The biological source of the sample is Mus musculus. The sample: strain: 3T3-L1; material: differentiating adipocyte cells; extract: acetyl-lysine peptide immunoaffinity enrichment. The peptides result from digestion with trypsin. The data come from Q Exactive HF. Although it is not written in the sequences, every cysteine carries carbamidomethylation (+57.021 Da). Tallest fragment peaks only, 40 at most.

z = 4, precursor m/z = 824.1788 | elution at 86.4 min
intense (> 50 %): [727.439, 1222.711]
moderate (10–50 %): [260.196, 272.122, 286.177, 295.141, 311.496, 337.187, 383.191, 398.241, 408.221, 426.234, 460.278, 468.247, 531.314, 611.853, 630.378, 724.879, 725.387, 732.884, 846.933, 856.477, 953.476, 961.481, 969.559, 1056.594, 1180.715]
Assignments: 260.196 (y2 +LK); 460.278 (y4 +AE); 531.314 (y5 +A); 630.378 (y6 +V); 727.439 (y7 +P); 856.477 (y8 +E); 969.559 (y9 +L); 1056.594 (y10 +S); 286.177 (b3 +SVV); 732.884 (b14^2); 846.933 (b16^2 +PM); 272.122 (DGV internal); 383.191 (PDK(ac) internal); 468.247 (PVAAE internal)
Candidates, best first:
* SVVLM(ox)SHLGRPDGVPMPDK(ac)YSLEPVAAELK | 70%
* SVVLMSHLGRPDGVPM(ox)PDK(ac)YSLEPVAAELK | 20%
Positional isomers that this scan does not fully resolve.
Neutral mass: 3292.686 Da